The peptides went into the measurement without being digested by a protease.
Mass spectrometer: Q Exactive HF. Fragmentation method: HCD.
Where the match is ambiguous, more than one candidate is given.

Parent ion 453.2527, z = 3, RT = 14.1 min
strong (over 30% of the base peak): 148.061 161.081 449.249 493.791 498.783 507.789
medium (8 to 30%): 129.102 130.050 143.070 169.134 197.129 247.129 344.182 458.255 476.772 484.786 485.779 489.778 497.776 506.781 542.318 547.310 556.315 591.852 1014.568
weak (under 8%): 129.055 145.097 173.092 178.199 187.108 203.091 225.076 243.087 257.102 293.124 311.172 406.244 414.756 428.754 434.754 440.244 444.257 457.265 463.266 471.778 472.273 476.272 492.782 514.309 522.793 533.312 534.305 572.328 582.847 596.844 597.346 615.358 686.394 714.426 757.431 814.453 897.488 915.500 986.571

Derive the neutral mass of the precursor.
First m/z − 1.00728, then × 3: 1356.736 Da.

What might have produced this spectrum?
RTAGKTAAGTVPVE
Confidence in the match: 0.99

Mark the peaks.
m/z 130.050: y1-H2O
m/z 145.097: TA-CO internal
m/z 148.061: y1
m/z 169.134: VP-CO internal
m/z 173.092: TA internal
m/z 197.129: VP internal
m/z 247.129: y2
m/z 344.182: y3
m/z 449.249: b10-H2O^2+
m/z 458.255: b10^2+
m/z 498.783: b11-H2O^2+
m/z 507.789: b11^2+
m/z 514.309: b5
m/z 547.310: b12-H2O^2+
m/z 556.315: b12^2+
m/z 596.844: b13-H2O^2+
m/z 597.346: b6-H2O
m/z 615.358: b6
m/z 686.394: b7
m/z 757.431: b8
m/z 814.453: b9
m/z 897.488: b10-H2O
m/z 915.500: b10
m/z 986.571: a11
m/z 1014.568: b11

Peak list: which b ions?
b5, b6, b7, b8, b9, b10, b11 and b12.

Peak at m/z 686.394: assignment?
At m/z 686.394: b7, corresponding to the first 7 residues (RTAGKTA), charge 1+.

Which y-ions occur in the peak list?
y1, y2 and y3.